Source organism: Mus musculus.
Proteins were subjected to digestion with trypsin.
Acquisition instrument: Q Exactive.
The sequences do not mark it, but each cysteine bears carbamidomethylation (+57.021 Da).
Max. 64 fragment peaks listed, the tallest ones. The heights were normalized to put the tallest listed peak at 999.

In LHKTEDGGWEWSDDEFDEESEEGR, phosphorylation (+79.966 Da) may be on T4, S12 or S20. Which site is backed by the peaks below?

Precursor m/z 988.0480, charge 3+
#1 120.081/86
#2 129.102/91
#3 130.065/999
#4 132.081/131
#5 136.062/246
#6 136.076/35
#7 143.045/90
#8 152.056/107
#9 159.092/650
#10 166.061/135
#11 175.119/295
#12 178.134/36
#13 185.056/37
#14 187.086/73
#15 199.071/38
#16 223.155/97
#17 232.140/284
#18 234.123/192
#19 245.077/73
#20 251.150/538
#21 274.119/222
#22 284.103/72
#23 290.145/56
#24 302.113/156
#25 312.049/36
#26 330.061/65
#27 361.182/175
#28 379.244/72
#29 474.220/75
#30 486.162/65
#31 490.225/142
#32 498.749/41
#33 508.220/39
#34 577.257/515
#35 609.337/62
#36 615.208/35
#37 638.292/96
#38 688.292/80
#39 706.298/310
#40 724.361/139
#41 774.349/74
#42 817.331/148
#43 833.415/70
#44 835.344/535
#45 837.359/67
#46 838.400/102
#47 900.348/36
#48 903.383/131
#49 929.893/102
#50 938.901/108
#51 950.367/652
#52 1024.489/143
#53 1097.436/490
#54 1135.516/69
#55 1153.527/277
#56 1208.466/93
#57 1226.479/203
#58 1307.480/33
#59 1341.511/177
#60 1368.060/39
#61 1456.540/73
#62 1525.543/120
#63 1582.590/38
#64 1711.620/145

site: S12 | peptide: LHKTEDGGWEWS[+79.9663]DDEFDEESEEGR. b6 at 724.361, b9 at 1024.489 and b10 at 1153.527: consistent with S12, not with T4. A modification at S12 accounts for y7 at 835.344, y8 at 950.367 and y9 at 1097.436, whereas one at S20 does not.

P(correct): 99%
Peaks accounted for:
Imm-F: 120.081
Imm-W: 159.092
y1: 175.119
a2: 223.155
y2: 232.140
int. ED: 245.077
b2: 251.150
y3: 361.182
b3: 379.244
int. KTED: 474.220
y4: 490.225
y5: 577.257
b5: 609.337
y6-H2O: 688.292
y6: 706.298
b6: 724.361
y7-H2O: 817.331
y7: 835.344
b8: 838.400
y8: 950.367
b9: 1024.489
y9: 1097.436
b10-H2O: 1135.516
b10: 1153.527
y10-H2O: 1208.466
y10: 1226.479
y11: 1341.511
y12: 1456.540
y13-H3PO4: 1525.543
y14-H3PO4: 1711.620